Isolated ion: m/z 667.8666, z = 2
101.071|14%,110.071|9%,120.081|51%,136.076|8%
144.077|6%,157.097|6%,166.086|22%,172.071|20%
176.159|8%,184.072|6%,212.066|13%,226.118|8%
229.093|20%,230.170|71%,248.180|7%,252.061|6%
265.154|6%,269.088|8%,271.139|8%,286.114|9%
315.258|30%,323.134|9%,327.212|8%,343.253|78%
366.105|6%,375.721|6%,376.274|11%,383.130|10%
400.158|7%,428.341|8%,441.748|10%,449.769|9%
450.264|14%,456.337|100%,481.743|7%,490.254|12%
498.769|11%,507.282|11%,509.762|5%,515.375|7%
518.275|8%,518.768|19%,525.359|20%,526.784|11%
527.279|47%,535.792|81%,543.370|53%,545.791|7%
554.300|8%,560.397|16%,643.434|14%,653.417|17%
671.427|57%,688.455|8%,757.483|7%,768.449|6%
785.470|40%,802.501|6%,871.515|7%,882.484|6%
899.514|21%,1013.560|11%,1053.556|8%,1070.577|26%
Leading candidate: (tmt)-ILSQNNNGVF (prob. 99%)
Matched intensity: 64% | Cleavages seen: 9 of 9 | Source protein: Polymeric immunoglobulin receptor (PIGR, A0A9L0T780) | Protein's organism: Equus caballus | Measured neutral mass: 1333.719 Da | Specificity: one end was not made by the enzyme
What each peak is: b2 456.337, b1 343.253, tag ion 230.170, b4 671.427, b3 543.370, imm(F) 120.081, b5 785.470, a1 315.258, b8 1070.577, y1 166.086, b6 899.514, b3-18 525.359, int(NN) 229.093, int(NG) 172.071, b4-18 653.417, a4 643.434, imm(Q) 101.071, b7 1013.560, int(NNG) 286.114, b8-17 1053.556, int(NGV) 271.139, a2 428.341, a6 871.515, int(NNNG) 400.158, a3 515.375, b5-17 768.449, b6-17 882.484, y2 265.154, int(NG-28) 144.077, int(GV) 157.097

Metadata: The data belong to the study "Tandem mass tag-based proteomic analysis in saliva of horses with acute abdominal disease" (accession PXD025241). This one is from Equus caballus. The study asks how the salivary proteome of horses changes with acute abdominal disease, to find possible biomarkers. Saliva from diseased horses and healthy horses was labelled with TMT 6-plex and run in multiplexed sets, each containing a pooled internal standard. Sample conditions: material: saliva; mixed conditions: acute abdominal disease and healthy horses with pooled internal standard. Protease: trypsin. The experiment used Q Exactive Plus as its mass spectrometer.